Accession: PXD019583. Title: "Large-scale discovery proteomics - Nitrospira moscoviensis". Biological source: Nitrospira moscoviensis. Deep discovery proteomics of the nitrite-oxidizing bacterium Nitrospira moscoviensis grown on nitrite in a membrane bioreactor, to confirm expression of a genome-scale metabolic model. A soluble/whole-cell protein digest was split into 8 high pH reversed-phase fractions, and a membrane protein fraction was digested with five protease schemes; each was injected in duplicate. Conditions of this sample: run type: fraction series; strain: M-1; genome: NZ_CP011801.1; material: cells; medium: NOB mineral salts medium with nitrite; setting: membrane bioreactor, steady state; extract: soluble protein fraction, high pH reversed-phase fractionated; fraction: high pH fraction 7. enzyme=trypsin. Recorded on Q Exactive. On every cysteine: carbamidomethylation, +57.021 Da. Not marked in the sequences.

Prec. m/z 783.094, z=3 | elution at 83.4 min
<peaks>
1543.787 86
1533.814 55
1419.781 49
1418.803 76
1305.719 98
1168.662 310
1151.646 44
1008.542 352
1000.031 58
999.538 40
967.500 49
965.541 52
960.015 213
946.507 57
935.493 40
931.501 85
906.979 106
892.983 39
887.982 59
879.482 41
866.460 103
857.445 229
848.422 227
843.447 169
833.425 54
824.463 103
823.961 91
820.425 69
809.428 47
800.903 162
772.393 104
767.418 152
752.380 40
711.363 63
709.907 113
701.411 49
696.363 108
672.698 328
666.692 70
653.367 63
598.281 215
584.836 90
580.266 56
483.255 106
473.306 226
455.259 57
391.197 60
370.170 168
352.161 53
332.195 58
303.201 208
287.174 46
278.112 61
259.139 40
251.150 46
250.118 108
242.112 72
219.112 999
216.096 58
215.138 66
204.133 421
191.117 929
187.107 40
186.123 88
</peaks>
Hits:
1. AFLPGSQIDLHPVRDLDGLVGK 99%
Matched intensity: 72%; Backbone bonds with an ion: 14 of 21; Observed mass: 2346.260 Da; Order not shown by the fragments: A1-F2, P12-D15, L16-D17, G18-L19, G21-K22
Fragment assignments: [(186.12, "y2-H2O"), (187.11, "y2-NH3"), (191.12, "a2"), (204.13, "y2"), (216.10, "SQ internal"), (219.11, "b2"), (242.11, "PGS internal"), (251.15, "LH internal"), (303.20, "y3"), (332.20, "b3"), (370.17, "PGSQ internal"), (473.31, "y5"), (483.26, "PGSQI internal"), (584.84, "y11++"), (598.28, "PGSQID internal"), (653.37, "y12++"), (672.70, "y19+++"), (696.36, "PVRDLD internal"), (701.41, "y7"), (709.91, "y13++"), (767.42, "y14++"), (823.96, "y15++"), (824.46, "y15++ 13C"), (879.48, "y16-NH3++"), (887.98, "y16++"), (931.50, "y17++"), (960.02, "y18++"), (999.54, "y19-H2O++"), (1000.03, "y19-NH3++"), (1008.54, "y19++"), (1151.65, "y11-NH3"), (1168.66, "y11"), (1305.72, "y12"), (1418.80, "y13")]